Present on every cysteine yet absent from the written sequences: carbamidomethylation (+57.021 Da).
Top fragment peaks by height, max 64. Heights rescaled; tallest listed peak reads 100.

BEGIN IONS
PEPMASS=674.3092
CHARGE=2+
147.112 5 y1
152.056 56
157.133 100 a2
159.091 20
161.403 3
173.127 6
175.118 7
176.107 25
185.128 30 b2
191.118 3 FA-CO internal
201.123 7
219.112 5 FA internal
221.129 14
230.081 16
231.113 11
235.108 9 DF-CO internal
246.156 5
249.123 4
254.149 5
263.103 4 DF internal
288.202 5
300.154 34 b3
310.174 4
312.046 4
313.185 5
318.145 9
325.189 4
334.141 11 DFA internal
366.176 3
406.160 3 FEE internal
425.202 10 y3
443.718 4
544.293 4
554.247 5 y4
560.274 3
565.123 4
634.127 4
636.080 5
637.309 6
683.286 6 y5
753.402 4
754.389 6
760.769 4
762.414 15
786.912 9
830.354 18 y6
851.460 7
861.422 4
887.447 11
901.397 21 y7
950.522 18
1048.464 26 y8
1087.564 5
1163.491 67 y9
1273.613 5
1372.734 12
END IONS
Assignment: AIDFAFEEYDK (confidence 99%)
Precursor error: +0.6 ppm | Bonds covered: 8 of 10 | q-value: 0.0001 | Source protein: Cohesin subunit scc-3 (scc-3, Q19555) | Protein positions: 981-991 | Species: Caenorhabditis elegans | Residues the ladder does not order: A1-I2, Y9-D10

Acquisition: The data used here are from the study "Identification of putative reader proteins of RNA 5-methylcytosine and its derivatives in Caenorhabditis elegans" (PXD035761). The sample was taken from Caenorhabditis elegans. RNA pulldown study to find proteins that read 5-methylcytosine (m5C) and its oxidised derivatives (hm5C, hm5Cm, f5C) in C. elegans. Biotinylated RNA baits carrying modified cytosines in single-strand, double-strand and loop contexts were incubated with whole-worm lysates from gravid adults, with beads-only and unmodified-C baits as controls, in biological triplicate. Sample conditions: material: whole worm lysate, RNA bait pulldown; time: gravid adult; medium: NGM plates with E. coli HB101. Peptides were produced with trypsin as the protease. Acquisition was done on Q Exactive. These are deconvoluted peaks, so an ion of higher charge, the precursor included, can appear at its 1+ m/z.